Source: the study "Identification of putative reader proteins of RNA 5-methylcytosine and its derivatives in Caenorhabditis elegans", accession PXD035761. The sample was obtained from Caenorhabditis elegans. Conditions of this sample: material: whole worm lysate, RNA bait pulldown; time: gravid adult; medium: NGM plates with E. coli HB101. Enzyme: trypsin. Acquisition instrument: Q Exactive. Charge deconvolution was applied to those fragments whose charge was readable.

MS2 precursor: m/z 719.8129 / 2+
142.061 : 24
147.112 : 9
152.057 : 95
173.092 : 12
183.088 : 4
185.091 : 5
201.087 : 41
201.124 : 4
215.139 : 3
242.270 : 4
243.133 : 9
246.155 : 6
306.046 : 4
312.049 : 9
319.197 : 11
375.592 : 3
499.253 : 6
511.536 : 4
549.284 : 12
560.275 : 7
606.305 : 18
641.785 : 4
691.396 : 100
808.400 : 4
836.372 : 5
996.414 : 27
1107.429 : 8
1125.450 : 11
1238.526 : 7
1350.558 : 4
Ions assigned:
ion	m/z
b2+	201.087
y8+	996.414
a2+	173.092
y3+	319.197
y9+	1125.450
y1+	147.112
y9-H2O+	1107.429
y10+	1238.526
y7+	836.372
y11-NH3+	1350.558
y2-NH3+	201.124
Proposed peptide: AEIEC[Carbamidomethyl]DC[Carbamidomethyl]LETAK (prob. 99%)
Chemical formula: C57H95N15O24S2
Precursor error: -0.2 ppm
Intensity explained: 30%
Backbone bonds with an ion: 6 of 11
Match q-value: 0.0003
Protein match: Nuclear Pore complex Protein (npp-3, Q21436)
Location: 1622-1633
Precursor neutral mass: 1437.611 Da
Stretches of unproven order: A1-E2, D6-E9, T10-A11